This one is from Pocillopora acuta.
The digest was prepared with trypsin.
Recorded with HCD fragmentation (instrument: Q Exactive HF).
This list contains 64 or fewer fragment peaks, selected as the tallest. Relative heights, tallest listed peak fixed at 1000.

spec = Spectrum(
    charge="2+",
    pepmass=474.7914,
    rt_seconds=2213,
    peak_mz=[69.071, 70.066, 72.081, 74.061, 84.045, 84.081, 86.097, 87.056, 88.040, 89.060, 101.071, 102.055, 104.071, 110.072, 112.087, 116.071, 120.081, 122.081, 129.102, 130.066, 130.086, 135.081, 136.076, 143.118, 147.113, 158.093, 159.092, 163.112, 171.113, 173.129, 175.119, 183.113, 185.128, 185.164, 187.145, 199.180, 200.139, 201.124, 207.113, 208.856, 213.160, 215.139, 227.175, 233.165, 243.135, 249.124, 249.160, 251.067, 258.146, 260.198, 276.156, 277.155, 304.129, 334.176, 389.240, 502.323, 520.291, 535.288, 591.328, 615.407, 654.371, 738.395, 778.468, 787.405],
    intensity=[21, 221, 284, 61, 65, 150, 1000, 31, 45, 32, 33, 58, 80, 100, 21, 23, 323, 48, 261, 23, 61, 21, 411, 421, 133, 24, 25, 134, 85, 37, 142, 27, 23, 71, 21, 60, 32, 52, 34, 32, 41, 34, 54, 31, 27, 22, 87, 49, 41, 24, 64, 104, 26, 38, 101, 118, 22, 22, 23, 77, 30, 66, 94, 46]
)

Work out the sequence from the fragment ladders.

Given a precursor m/z of 474.7914 and a charge of 2+, the neutral mass equals 947.568 Da.

y series, reading in from the C-terminus, initial value water plus a proton (19.018):
y1 147.113: +128.095 = K
y2 276.156: +129.043 = E
y3 389.240: +113.084 = L/I
y4 502.323: +113.083 = L/I
y5 615.407: +113.084 = L/I
y6 778.468: +163.061 = Y
From: last y ion; to: whole peptide (MH+); difference: 170.11 = a mass that would fit A + V, or G + L/I

With a proton (1.007) as the starting point, the b ladder from the N-terminus reads:
b2 171.113: +170.106 = a mass that would fit A + V, or G + L/I
b3 334.176: +163.063 = Y

Sequence with mass gaps: <gap 170.106>YLLLEK. I and L are not distinguished.

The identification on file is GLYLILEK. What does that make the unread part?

GL weighs 170.106, for the gap of 170.106.
Whole peptide: calculated 947.569 Da, measured 947.568.

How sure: near certain, 99%
Annotation: 147.113 y1+ | 276.156 y2+ | 389.240 y3+ | 502.323 y4+ | 615.407 y5+ | 778.468 y6+ | 171.113 b2+ | 334.176 b3+ | 129.102 y1-H2O+ | 130.086 y1-NH3+ | 258.146 y2-H2O+ | 143.118 a2+ | 199.180 internal-LI-CO | 215.139 internal-LE-CO | 227.175 internal-LI | 243.135 internal-LE | 249.160 internal-LY-CO | 277.155 internal-LY | 84.045 imm E-H2O | 84.081 imm K-NH3 | 86.097 imm L/I | 102.055 imm E | 136.076 imm Y